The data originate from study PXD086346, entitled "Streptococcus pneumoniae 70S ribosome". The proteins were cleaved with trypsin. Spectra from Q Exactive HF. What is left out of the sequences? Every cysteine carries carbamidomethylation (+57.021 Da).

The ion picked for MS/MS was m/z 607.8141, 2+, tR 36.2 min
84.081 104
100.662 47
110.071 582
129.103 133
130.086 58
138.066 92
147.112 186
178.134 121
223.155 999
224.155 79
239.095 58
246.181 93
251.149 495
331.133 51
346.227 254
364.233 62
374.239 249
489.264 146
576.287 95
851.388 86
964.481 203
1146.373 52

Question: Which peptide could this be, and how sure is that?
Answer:
#1 HIISGMSN(deam)GAVK | 98%

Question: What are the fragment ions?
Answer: 223.155 a2; 110.071 imm. H; 251.149 b2; 374.239 y4; 147.112 y1; 489.264 y5; 129.103 y1-H2O; 84.081 imm. K-NH3; 246.181 y2; 851.388 y9; 364.233 b3; 130.086 y1-NH3